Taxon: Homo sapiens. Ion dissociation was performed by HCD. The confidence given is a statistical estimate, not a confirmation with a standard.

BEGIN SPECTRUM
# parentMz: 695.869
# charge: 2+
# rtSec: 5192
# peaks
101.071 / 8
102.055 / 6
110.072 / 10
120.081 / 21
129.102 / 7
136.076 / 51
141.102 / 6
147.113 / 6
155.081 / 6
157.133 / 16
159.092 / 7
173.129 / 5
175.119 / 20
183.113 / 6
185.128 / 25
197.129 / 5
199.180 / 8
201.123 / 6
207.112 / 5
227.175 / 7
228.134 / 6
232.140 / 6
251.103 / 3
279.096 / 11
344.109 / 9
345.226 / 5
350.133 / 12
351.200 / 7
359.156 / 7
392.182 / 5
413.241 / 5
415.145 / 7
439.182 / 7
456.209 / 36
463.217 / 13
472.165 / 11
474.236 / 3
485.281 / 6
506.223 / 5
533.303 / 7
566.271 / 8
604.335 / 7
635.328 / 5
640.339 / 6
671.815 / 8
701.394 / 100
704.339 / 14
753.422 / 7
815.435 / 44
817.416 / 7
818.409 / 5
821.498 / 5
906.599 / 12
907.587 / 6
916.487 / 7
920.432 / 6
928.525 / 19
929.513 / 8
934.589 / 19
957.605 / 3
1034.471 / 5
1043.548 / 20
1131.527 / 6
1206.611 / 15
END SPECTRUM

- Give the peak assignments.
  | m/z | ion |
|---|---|
| 175.119 | y1 |
| 345.226 | y3 |
| 533.303 | y5 |
| 604.335 | y6 |
| 701.394 | y7 |
| 351.200 | y7^2 |
| 815.435 | y8 |
| 928.525 | y9 |
| 1043.548 | y10 |
| 1206.611 | y11 |
| 185.128 | b2 |
| 463.217 | b4 |
| 157.133 | a2 |
| 228.134 | int LN |
| 251.103 | int YD-CO |
| 279.096 | int YD |
| 350.133 | int AYD |
| 392.182 | int YDL |
| 506.223 | int YDLN |
| 136.076 | immonium Y |

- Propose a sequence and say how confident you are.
  LAYDLNPASTGLR
Chance of being right: 0.99